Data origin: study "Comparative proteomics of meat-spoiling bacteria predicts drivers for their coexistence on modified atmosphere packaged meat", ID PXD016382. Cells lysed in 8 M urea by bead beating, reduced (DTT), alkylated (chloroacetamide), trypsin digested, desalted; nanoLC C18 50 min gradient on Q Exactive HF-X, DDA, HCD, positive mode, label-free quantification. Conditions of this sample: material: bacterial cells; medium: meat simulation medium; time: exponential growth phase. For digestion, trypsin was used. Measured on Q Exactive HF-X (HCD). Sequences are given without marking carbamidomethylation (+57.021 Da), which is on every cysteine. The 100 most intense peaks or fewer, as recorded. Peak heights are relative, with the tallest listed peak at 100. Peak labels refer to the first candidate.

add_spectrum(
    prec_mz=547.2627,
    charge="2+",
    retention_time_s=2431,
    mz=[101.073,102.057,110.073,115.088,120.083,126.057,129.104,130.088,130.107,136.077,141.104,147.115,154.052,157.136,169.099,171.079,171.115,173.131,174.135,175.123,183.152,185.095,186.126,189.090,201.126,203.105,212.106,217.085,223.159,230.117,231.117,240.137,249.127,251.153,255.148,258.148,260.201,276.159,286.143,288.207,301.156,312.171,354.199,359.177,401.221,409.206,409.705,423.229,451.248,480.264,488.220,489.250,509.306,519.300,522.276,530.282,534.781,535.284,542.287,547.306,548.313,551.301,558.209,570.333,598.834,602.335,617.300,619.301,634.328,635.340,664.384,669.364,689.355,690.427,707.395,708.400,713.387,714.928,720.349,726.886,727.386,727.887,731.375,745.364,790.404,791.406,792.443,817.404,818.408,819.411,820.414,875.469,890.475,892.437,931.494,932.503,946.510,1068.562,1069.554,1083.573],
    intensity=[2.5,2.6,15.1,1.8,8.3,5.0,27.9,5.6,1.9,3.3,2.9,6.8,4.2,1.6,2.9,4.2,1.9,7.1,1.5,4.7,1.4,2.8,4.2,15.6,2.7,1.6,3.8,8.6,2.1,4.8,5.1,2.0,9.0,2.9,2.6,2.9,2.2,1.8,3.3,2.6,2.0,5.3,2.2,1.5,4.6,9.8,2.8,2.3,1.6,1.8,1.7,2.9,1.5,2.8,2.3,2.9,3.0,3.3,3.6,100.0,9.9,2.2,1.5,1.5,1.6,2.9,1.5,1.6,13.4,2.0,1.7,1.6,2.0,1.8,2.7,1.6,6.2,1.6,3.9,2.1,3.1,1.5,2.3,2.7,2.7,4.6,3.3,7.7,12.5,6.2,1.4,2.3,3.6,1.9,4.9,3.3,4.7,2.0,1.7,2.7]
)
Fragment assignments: y1 at 147.115; y2 at 260.201; y5 at 619.301; y6 at 720.349; y7 at 817.404; y7^2+ at 409.206; y1-18 at 129.104; y1-17 at 130.088; a1 at 102.057; a2 at 249.127; immonium F at 120.083; y1-18 iso1 at 130.107; y7^2+ iso1 at 409.705
Candidate peptides:
- EFPTDDELK 99%
Modifications: none; Molecular formula: C48H72N10O19; Monoisotopic mass: 1092.4975 Da; Bond coverage: 5 of 8; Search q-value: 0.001
Looks chimeric with: GKDGLVHISELANER (3+), giving y1 at 175.123; b2 at 186.126; b3 at 301.156; y4 at 489.250; b6 at 570.333; y5 at 602.335; b7 at 707.395; y6 at 731.375; y7 at 818.408; y8 at 931.494; y9 at 1068.562